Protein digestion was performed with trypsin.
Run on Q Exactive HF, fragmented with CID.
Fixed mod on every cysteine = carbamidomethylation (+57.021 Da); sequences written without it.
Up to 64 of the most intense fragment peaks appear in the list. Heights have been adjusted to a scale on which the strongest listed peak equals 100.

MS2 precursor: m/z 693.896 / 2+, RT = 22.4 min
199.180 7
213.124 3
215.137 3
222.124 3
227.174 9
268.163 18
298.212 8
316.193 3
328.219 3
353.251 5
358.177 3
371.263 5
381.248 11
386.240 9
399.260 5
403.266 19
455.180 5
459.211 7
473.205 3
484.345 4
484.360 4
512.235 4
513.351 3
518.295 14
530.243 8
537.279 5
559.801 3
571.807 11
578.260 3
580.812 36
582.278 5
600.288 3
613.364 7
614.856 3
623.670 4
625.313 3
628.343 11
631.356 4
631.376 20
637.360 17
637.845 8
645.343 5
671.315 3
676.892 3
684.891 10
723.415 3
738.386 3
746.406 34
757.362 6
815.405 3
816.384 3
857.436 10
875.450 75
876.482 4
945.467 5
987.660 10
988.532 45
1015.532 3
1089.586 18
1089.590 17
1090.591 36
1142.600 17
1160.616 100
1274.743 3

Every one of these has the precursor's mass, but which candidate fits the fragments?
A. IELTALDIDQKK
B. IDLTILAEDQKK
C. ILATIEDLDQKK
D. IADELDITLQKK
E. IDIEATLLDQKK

C: ILATIEDLDQKK. The b and y ion matches total 5 for A, 3 for B, 13 for C, 2 for D and 4 for E.

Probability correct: 99%
Peaks accounted for: a2 at 199.180 | b2 at 227.174 | b3 at 298.212 | a4 at 371.263 | b4-H2O at 381.248 | y3-NH3 at 386.240 | b4 at 399.260 | y3 at 403.266 | int TIED at 459.211 | y4 at 518.295 | y10-H2O(2+) at 571.807 | y10(2+) at 580.812 | y5-H2O at 613.364 | y11-H2O(2+) at 628.343 | y5 at 631.376 | y11(2+) at 637.360 | precursor-H2O(2+) at 684.891 | y6 at 746.406 | y7-H2O at 857.436 | y7 at 875.450 | y8 at 988.532 | y9 at 1089.586 | y10-H2O at 1142.600 | y10 at 1160.616